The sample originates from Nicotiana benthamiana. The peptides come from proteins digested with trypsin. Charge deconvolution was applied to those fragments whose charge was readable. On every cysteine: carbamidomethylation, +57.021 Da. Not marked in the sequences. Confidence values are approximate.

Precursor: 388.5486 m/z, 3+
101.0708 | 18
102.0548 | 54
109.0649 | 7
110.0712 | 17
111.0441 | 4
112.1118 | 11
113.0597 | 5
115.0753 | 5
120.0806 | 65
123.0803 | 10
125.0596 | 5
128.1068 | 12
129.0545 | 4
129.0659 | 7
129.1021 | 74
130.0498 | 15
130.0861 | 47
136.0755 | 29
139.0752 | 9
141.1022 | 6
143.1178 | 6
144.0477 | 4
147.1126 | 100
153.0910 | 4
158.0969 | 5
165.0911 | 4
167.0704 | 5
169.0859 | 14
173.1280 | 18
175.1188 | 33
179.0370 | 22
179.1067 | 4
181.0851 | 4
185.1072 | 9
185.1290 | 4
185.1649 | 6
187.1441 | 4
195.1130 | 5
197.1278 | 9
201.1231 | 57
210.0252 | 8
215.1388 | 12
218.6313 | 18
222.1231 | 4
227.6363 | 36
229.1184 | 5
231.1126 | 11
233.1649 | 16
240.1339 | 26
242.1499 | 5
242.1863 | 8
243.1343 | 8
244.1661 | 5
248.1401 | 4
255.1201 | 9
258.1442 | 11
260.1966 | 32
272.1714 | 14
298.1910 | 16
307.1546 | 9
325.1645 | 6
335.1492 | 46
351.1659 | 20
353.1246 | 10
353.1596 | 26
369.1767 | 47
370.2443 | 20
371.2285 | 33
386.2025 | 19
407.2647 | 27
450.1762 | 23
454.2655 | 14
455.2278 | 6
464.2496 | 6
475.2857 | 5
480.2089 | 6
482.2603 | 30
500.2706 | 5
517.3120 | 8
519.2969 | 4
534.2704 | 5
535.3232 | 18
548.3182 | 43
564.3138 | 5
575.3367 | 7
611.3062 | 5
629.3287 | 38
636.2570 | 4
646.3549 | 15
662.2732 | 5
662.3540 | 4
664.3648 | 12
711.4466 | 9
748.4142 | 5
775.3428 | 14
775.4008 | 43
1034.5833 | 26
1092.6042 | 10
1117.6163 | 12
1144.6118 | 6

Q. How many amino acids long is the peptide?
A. 9 residues.

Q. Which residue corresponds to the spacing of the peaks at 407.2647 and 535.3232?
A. Observed difference: 128.0585. Matching residue: glutamine (Q). Residue mass: 128.0586.

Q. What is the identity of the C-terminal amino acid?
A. Residue: lysine (K).

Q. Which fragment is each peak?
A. 101.0708 Q immonium, 102.0548 a1, 120.0806 F immonium, 129.1021 y1-H2O, 130.0861 y1-NH3, 147.1126 y1, 240.1339 b2-H2O, 242.1863 y2-H2O, 258.1442 b2, 260.1966 y2, 369.1767 b3-H2O, 371.2285 int. KEI, 407.2647 y3, 482.2603 b4-H2O, 500.2706 b4, 517.3120 y4-H2O, 535.3232 y4, 611.3062 b5-H2O, 646.3549 y5-H2O, 664.3648 y5, 1034.5833 y8

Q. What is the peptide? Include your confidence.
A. EKEIEQFIK
Match confidence: almost certain, 99%